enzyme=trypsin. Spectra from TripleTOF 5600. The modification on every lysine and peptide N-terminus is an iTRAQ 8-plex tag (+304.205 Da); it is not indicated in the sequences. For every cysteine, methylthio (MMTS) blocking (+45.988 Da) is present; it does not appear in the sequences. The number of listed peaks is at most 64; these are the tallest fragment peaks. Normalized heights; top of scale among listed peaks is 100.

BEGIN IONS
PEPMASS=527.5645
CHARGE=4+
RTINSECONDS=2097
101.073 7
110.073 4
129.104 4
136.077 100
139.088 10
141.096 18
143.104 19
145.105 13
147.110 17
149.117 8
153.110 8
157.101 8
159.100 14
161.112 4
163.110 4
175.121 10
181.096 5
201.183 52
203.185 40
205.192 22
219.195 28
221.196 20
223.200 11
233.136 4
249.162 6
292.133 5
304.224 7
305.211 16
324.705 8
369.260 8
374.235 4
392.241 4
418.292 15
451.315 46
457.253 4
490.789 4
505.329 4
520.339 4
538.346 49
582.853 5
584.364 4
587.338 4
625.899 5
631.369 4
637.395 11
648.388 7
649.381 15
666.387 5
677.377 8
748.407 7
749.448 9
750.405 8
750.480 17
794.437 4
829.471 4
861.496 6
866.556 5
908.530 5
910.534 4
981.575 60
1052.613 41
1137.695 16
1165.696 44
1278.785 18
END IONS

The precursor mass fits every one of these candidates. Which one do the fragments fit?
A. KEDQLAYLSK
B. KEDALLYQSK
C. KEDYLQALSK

Which one? B, KEDALLYQSK. For the b and y ions, the match counts are 5 for A, 9 for B and 5 for C.

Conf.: 99%
Annotation:
mz,ion
136.077,immonium Y
305.211,whole tag
324.705,y(3)-H2O++
369.260,b(1)++
451.315,y(1)+
520.339,y(2)-H2O+
538.346,y(2)+
648.388,y(3)-H2O+
649.381,y(3)-NH3+
829.471,y(4)+
866.556,b(2)+
981.575,b(3)+
1052.613,b(4)+
1137.695,a(5)+
1165.696,b(5)+
1278.785,b(6)+